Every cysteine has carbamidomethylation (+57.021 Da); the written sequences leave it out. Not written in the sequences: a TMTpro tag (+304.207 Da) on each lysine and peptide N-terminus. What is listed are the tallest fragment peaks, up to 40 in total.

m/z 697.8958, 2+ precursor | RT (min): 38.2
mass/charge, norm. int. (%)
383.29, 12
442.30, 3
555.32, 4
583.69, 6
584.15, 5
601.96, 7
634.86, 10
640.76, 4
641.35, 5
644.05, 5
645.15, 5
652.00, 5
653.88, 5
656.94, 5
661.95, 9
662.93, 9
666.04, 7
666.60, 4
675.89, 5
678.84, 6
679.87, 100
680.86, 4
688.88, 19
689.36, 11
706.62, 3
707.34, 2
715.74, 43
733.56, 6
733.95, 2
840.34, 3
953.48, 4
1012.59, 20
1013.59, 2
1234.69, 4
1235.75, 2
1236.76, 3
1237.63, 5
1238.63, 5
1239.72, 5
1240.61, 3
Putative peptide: HLATVADHAR (90%)
Theoretical neutral mass: 1393.7751 Da; Error: +1.4 ppm; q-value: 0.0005; Source protein: Cys-tRNA(Pro) deacylase YbaK (KY5_7030, A0A291QKF2); Position in protein: 199-208; Species: Streptomyces formicae
Fragment annotation:
y3: 383.29
y8: 840.34
y9: 953.48
b1: 442.30
b2: 555.32
b7: 1012.59
p-H2O++: 688.88
b7 isotope: 1013.59

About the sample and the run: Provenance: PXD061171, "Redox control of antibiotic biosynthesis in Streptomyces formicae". Sample origin: Streptomyces formicae. Experimental condition: material: whole-cell biomass; medium: SFM agar; time: 5 days growth. enzyme=trypsin. Peptides were fragmented with CID and the spectra were recorded on Orbitrap Eclipse. Fragment tolerance: 0.5 m/z.